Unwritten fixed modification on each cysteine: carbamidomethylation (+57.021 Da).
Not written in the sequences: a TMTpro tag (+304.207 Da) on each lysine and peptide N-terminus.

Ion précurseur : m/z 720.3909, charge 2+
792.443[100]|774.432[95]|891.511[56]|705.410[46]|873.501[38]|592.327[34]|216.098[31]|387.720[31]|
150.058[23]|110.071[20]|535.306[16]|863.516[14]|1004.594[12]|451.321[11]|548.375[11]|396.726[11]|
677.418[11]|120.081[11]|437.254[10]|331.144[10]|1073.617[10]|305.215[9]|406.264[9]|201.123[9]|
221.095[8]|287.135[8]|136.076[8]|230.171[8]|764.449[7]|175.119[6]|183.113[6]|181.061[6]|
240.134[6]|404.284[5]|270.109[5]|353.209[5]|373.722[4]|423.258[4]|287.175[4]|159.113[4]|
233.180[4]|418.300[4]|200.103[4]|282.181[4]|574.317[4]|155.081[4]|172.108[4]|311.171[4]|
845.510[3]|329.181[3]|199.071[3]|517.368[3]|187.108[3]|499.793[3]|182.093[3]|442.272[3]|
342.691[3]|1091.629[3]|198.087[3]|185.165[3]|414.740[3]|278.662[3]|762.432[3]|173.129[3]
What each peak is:
150.06	y1 +M
221.10	y2 +A
406.26	b1 +T
535.31	b2 +E
592.33	b3 +G
705.41	b4 +L
792.44	b5 +S
891.51	b6 +V
1004.59	b7 +L
1091.63	b8 +S
331.14	y3-H2O
574.32	b3-H2O
774.43	b5-H2O
873.50	b6-H2O
1073.62	b8-H2O
677.42	a4
764.45	a5
863.52	a6
159.11	internal-SV-CO
172.11	internal-QA-CO
173.13	internal-LS-CO
183.11	internal-LS-H2O
187.11	internal-SV
198.09	internal-SQ-H2O
200.10	internal-QA
201.12	internal-LS
216.10	internal-SQ
287.14	internal-SQA
311.17	internal-LSQ-H2O
329.18	internal-LSQ
305.22	whole tag
Possible peptides: {"TEGLSVLSQAM": "almost certain"}
Molecular formula: C55[13C]7H107N13[15N]2O21S
Error: +0.7 ppm
Intensity explained: 73%
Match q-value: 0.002
Protein match: Eukaryotic translation initiation factor 2 subunit 1 (EIF2S1, P05198)
Protein positions: 245-255
Species: Homo sapiens
Neutral mass: 1438.767 Da
Specificity: one end was not made by the enzyme

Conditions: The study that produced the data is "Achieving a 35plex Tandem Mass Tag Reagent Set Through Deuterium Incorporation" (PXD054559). Sample from Homo sapiens. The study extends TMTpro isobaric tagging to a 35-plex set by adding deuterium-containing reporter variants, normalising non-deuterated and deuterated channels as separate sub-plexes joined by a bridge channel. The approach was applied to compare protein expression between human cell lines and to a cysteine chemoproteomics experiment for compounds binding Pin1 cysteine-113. Experimental condition: material: cells. Proteins were digested with trypsin. For these spectra the fragmentation method was HCD.